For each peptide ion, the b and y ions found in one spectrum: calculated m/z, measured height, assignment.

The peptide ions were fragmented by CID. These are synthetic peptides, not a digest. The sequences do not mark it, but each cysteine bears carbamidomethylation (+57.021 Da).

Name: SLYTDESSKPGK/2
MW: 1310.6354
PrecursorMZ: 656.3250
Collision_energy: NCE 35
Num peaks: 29
201.123 4 b2
204.134 2 y2
301.187 38 y3
302.177 3 y6++
364.187 7 b3
366.698 1 y7++
424.211 3 y8++
429.282 7 y4
465.234 5 b4
474.735 9 y9++
506.235 1 b9++
516.314 10 y5
554.761 1 b10++
556.267 100 y10++
580.261 4 b5
583.272 1 b11++
603.346 24 y6
612.809 4 y11++
709.304 5 b6
732.389 24 y7
796.336 4 b7
847.416 37 y8
883.368 5 b8
948.463 53 y9
1011.463 11 b9
1108.516 1 b10
1111.527 31 y10
1165.537 2 b11
1224.611 1 y11

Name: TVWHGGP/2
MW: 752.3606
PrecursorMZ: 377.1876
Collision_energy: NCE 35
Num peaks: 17
116.071 1 y1
173.092 41 y2
184.090 1 y4++
201.123 27 b2
230.114 1 y3
262.634 1 b4++
277.130 1 y5++
291.145 1 b5++
319.656 1 b6++
326.664 1 y6++
367.172 2 y4
387.203 1 b3
524.262 1 b4
553.252 100 y5
581.283 1 b5
638.305 4 b6
652.320 1 y6

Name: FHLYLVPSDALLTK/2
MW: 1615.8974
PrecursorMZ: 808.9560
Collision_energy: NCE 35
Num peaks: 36
248.160 1 y2
285.135 20 b2
361.245 1 y3
374.216 1 y7++
398.219 28 b3
422.742 1 y8++
435.747 1 b7++
472.277 1 y9++
474.329 1 y4
479.263 1 b8++
545.366 5 y5
561.282 13 b4
572.295 1 b10++
610.350 1 y11++
628.837 1 b11++
660.393 3 y6
666.892 1 y12++
674.366 35 b5
685.379 1 b12++
735.422 8 y13++
735.903 8 b13++
747.425 2 y7
773.434 76 b6
844.477 100 y8
870.487 1 b7
943.546 52 y9
957.519 1 b8
1056.630 36 y10
1072.546 3 b9
1143.583 1 b10
1219.693 50 y11
1256.667 2 b11
1332.777 48 y12
1369.751 3 b12
1469.836 1 y13
1470.799 1 b13

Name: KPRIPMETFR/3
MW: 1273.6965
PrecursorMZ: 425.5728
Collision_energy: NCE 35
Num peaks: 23
175.119 1 y1
212.121 1 y3++
226.155 1 b2
296.700 1 b5++
322.187 1 y2
342.163 1 y5++
362.220 3 b6++
382.256 1 b3
390.689 1 y6++
423.235 1 y3
426.742 1 b7++
447.231 1 y7++
477.265 1 b8++
495.340 1 b4
525.282 1 y8++
550.800 1 b9++
552.278 4 y4
573.808 100 y9++
683.318 1 y5
723.433 1 b6
780.371 1 y6
852.476 1 b7
893.455 1 y7

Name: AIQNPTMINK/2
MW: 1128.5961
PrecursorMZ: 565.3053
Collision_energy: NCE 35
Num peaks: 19
185.128 6 b2
261.156 2 y2
313.187 1 b3
352.194 1 y6++
374.240 1 y3
409.215 1 y7++
427.230 1 b4
473.245 100 y8++
505.280 1 y4
524.283 1 b5
529.787 6 y9++
606.328 1 y5
625.330 1 b6
756.371 1 b7
817.424 1 y7
869.455 2 b8
945.482 17 y8
983.498 2 b9
1058.566 1 y9

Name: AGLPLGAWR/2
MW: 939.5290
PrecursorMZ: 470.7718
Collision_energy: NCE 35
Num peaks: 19
175.119 1 y1
242.150 9 b3
245.132 1 y4++
301.674 1 y5++
339.203 1 b4
350.200 100 y6++
361.198 4 y2
406.742 12 y7++
432.235 2 y3
435.253 1 y8++
452.287 7 b5
489.257 12 y4
509.308 1 b6
580.345 4 b7
602.341 3 y5
699.394 47 y6
766.425 1 b8
812.478 1 y7
869.499 1 y8

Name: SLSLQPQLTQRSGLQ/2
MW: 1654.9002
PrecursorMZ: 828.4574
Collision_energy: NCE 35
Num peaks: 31
260.160 1 y2
288.155 2 b3
317.182 1 y3
401.239 3 b4
404.214 2 y4
529.298 11 b5
560.315 9 y5
564.312 6 y10++
626.351 1 b6
628.341 3 y11++
670.370 1 b12++
684.883 4 y12++
688.374 6 y6
698.881 3 b13++
728.399 7 y13++
754.409 2 b7
755.423 22 b14++
789.421 13 y7
867.493 5 b8
902.505 5 y8
968.541 2 b9
1030.564 2 y9
1096.600 3 b10
1127.617 100 y10
1252.701 6 b11
1255.675 7 y11
1339.733 4 b12
1368.759 1 y12
1396.754 2 b13
1455.791 1 y13
1509.838 4 b14

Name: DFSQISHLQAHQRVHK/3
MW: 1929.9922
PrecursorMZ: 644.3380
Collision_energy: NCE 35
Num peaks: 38
192.124 1 y3++
263.103 11 b2
270.174 1 y4++
284.172 3 y2
334.204 2 y5++
350.135 4 b3
383.240 1 y3
402.733 2 y6++
408.188 1 b7++
438.252 5 y7++
478.193 7 b4
502.281 3 y8++
528.759 2 b9++
539.341 7 y4
558.823 12 y9++
564.278 2 b10++
591.277 14 b5
627.352 29 y10++
632.807 54 b11++
667.400 6 y5
670.868 69 y11++
678.309 2 b6
696.836 3 b12++
727.410 53 y12++
774.887 5 b13++
791.440 28 y13++
804.459 5 y6
815.368 5 b7
834.956 100 y14++
875.496 3 y7
928.452 3 b8
1003.554 2 y8
1056.511 2 b9
1116.638 1 y9
1127.548 2 b10
1253.697 1 y10
1264.607 1 b11
1392.666 1 b12

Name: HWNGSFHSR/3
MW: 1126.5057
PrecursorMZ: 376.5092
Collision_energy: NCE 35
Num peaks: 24
175.119 15 y1
200.109 53 y3++
219.598 7 b3++
248.109 4 b4++
262.151 72 y2
273.643 42 y4++
291.625 7 b5++
317.159 9 y5++
324.146 28 b2
345.670 12 y6++
365.159 19 b6++
399.210 100 y3
402.691 47 y7++
433.688 18 b7++
438.188 10 b3
477.204 20 b8++
495.731 100 y8++
546.278 44 y4
582.242 35 b5
633.310 6 y5
690.332 17 y6
729.310 22 b6
804.375 4 y7
866.369 1 b7

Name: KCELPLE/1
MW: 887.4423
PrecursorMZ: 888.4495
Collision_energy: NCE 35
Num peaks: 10
261.145 1 y2
289.133 6 b2
358.197 28 y3
418.175 3 b3
471.281 14 y4
531.260 100 b4
600.324 5 y5
628.312 9 b5
741.396 64 b6
760.355 11 y6

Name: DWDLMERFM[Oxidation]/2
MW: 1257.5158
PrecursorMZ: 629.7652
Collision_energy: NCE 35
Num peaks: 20
299.636 1 y4++
302.114 27 b2
313.122 29 y2
365.157 1 y5++
417.140 68 b3
421.699 1 y6++
469.223 46 y3
473.708 1 b7++
479.212 2 y7++
530.225 44 b4
547.242 2 b8++
572.252 4 y8++
598.265 100 y4
661.265 37 b5
729.306 100 y5
790.308 23 b6
842.390 35 y6
946.409 43 b7
957.417 60 y7
1093.477 28 b8

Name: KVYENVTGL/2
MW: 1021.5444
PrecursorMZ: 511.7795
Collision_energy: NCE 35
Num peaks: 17
189.123 40 y2
228.171 5 b2
290.171 54 y3
367.198 1 b6++
389.239 11 y4
391.234 13 b3
417.721 9 b7++
446.232 8 b8++
503.282 60 y5
520.277 12 b4
632.325 11 y6
634.320 11 b5
733.388 83 b6
795.388 12 y7
834.436 100 b7
891.457 37 b8
894.457 1 y8

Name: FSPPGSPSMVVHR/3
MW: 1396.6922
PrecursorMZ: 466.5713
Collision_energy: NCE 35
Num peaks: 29
156.593 1 y2++
175.119 1 y1
206.127 1 y3++
235.108 12 b2
255.661 1 y4++
312.178 1 y2
321.181 1 y5++
332.160 1 b3
411.246 2 y3
413.224 1 y7++
429.213 2 b4
485.250 1 y9++
486.235 1 b5
510.315 1 y4
533.777 9 y10++
573.267 1 b6
582.303 100 y11++
612.298 1 b12++
625.819 4 y12++
641.355 1 y5
670.320 1 b7
728.387 1 y6
757.352 1 b8
825.440 1 y7
888.392 1 b9
912.472 1 y8
969.493 1 y9
987.460 1 b10
1066.546 1 y10

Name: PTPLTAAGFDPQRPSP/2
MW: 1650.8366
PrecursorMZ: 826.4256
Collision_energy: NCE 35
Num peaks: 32
296.160 1 b3
300.155 8 y3
409.245 3 b4
456.257 4 y4
510.292 4 b5
536.265 1 y10++
581.329 6 b6
584.315 2 y5
622.307 1 y12++
652.366 15 b7
676.852 9 b13++
681.368 79 y6
709.388 6 b8
725.378 4 b14++
727.375 100 y14++
768.894 43 b15++
777.899 8 y15++
796.395 21 y7
856.456 11 b9
943.463 14 y8
971.483 43 b10
1000.485 43 y9
1068.536 1 b11
1071.522 26 y10
1142.559 14 y11
1196.595 4 b12
1243.607 11 y12
1352.696 30 b13
1356.691 1 y13
1449.749 1 b14
1453.743 5 y14
1536.781 1 b15